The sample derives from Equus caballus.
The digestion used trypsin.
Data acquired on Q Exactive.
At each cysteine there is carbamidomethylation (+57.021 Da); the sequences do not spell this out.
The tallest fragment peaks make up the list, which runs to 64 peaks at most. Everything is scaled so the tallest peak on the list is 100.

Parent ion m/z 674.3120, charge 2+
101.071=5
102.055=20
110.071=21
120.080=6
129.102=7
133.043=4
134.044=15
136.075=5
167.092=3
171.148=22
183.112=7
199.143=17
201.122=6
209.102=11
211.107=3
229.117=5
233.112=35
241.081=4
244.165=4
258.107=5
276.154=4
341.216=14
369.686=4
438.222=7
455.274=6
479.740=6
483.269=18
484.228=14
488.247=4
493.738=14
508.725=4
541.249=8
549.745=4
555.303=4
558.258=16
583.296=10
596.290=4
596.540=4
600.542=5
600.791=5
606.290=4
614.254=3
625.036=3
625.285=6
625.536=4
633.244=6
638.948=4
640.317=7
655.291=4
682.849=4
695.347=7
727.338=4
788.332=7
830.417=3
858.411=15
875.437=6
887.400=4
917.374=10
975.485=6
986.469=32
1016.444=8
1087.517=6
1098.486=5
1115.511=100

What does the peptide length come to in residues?
The peptide has 11 residues.

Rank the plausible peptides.
VVFHPDYQEVD [almost certain]

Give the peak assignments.
134.044 y1+
233.112 y2+
199.143 b2+
483.269 b4+
695.347 b6+
858.411 b7+
986.469 b8+
493.738 b8++
1115.511 b9+
558.258 b9++
1098.486 b9-NH3+
549.745 b9-NH3++
171.148 a2+
455.274 a4+
830.417 a7+
1087.517 a9+
201.122 internal-EV-CO
211.107 internal-EV-H2O
229.117 internal-EV
258.107 internal-QE
633.244 internal-PDYQE
101.071 immonium Q
102.055 immonium E
110.071 immonium H
120.080 immonium F
136.075 immonium Y

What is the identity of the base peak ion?
The ion at m/z 1115.511 is b9+, corresponding to the first 9 residues (VVFHPDYQE), charge 1+.

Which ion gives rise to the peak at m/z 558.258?
The identity of the m/z 558.258 peak is b9++: the first 9 residues (VVFHPDYQE), charge 2+.

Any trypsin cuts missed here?
None were missed.

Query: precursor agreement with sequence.
The deviation from the calculated m/z of 674.3144 is -3.6 ppm.